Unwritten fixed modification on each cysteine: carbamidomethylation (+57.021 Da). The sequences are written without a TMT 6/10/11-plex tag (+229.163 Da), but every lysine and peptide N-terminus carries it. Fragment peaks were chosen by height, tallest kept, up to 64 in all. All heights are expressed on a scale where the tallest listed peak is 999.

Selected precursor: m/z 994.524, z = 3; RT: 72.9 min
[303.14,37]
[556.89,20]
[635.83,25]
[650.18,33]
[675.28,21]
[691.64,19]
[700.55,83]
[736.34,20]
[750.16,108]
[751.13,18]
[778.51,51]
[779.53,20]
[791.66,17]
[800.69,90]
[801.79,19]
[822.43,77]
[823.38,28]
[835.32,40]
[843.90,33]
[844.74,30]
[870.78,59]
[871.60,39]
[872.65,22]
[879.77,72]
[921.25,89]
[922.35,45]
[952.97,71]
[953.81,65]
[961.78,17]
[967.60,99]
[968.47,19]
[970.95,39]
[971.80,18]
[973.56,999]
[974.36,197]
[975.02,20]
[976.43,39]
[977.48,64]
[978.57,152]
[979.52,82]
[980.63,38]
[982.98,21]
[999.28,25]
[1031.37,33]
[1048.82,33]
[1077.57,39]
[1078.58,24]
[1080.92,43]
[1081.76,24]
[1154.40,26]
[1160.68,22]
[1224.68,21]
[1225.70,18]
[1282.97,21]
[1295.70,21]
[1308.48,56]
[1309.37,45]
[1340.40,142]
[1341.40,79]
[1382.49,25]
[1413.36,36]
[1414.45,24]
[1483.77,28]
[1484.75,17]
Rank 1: GVQKPGSWTVTSAM(+15.99)VGVFQEDQR
Probability: 0.99
Mods: oxidation on M14 | Elemental formula: C125[13C]8H211N33[15N]2O40S | Cleavages seen: 13 of 22 | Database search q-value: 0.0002 | Protein: GTP cyclohydrolase 1 (folE, Q54769) | Position in protein: 174-196 | Taxon: Synechococcus elongatus
Peak assignments: y2 (303.14), b7 2+ (556.89), y5 (675.28), b9 2+ (700.55), b10 2+ (750.16), b11 2+ (800.69), y6 (822.43), y6 isotope (823.38), b13 2+ (879.77), y7 (921.25), y7 isotope (922.35), b14 2+ (952.97), y8 (978.57), y8 isotope (979.52), b16 2+ (1031.37), y9 (1077.57), y9 isotope (1078.58), b17 2+ (1080.92), b18 2+ (1154.40), y10 (1224.68), y10 isotope (1225.70), b20 2+ (1282.97), y11 (1295.70), b21 2+ (1340.40), y13 (1483.77), y13 isotope (1484.75)

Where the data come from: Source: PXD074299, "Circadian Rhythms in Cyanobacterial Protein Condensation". Biological source: Synechococcus elongatus PCC 7942 = FACHB-805. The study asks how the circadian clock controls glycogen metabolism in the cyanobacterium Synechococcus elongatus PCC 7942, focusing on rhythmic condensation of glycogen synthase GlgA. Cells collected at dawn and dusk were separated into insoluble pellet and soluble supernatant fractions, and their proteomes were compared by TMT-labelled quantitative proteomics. Conditions of this sample: strain: PCC 7942; time: dawn; extract: soluble supernatant fraction. Enzyme used for proteolysis: trypsin. Instrument used: Orbitrap Fusion Lumos. Fragmentation used: CID. Expect fragment mass errors of up to 0.5 m/z.